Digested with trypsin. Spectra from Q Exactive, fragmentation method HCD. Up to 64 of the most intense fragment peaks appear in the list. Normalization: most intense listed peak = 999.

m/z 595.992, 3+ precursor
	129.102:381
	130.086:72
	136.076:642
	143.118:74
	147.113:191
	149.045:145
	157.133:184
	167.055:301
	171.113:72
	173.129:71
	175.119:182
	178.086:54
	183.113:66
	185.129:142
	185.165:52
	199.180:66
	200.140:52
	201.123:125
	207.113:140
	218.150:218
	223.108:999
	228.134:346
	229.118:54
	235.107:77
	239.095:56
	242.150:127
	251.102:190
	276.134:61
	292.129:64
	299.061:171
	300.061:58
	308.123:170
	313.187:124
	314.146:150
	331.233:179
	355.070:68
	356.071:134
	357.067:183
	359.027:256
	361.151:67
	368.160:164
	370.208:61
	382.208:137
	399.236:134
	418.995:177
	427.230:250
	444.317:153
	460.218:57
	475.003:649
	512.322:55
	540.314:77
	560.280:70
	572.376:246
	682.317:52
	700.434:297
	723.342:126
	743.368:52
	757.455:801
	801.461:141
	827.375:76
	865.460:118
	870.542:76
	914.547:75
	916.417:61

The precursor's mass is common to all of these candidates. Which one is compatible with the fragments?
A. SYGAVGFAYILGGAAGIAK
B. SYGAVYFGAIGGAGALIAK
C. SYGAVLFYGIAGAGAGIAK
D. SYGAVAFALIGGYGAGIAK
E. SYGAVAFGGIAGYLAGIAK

B = SYGAVYFGAIGGAGALIAK.

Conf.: near certain, 99%
Fragment annotation: 129.102 is y1-H2O, 130.086 is y1-NH3, 136.076 is imm(Y), 143.118 is AV-CO internal, 147.113 is y1, 157.133 is AI-CO internal, 171.113 is AV internal, 185.129 is AI internal, 200.140 is y2-H2O, 201.123 is y2-NH3, 218.150 is y2, 223.108 is a2, 228.134 is GAV internal, 242.150 is GAI internal, 251.102 is b2, 276.134 is FGA internal, 292.129 is YGA internal, 308.123 is b3, 313.187 is AGAL internal, 331.233 is y3, 361.151 is b4-H2O, 368.160 is YFG internal, 444.317 is y4, 460.218 is b5-H2O, 572.376 is y6, 700.434 is y8, 757.455 is y9, 827.375 is b8-H2O, 870.542 is y10, 916.417 is b9